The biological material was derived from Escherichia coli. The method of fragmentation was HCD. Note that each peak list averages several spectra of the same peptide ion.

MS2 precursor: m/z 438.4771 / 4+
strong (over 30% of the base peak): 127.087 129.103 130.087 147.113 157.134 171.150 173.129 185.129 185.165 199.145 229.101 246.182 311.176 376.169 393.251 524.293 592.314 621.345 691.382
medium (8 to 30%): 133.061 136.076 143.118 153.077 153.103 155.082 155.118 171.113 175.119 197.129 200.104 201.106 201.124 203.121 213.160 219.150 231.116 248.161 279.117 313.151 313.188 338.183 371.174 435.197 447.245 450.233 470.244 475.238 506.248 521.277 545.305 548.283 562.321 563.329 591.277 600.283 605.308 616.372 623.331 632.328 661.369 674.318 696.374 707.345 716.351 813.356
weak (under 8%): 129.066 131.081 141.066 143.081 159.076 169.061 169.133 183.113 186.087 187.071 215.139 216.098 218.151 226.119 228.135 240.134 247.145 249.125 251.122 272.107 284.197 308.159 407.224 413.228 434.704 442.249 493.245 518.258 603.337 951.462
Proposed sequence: VVMTGPSKDNTPMFVK, 0.99
Modified residues: none; Elemental formula: C77H127N19O23S2; Theoretical neutral mass: 1749.8794 Da; Cleavages seen: 8 of 15; Source protein: Glyceraldehyde-3-phosphate dehydrogenase A (gapA, P0A9B2); Organism: Escherichia coli; Residues the ladder does not order: M3-G5, P6-K8, D9-T11
Peaks accounted for:
129.103: y1-H2O
130.087: y1-NH3
147.113: y1
171.150: a2
197.129: y3^2
199.145: b2
246.182: y2
311.176: y5^2
313.151: internal NTP
313.188: internal PSK
376.169: internal PMF
393.251: y3
470.244: b5-H2O
475.238: internal PMFV
506.248: b10-H2O^2
518.258: y14^3
524.293: y4
605.308: b12-H2O^2
621.345: y5
632.328: y11^2
951.462: y8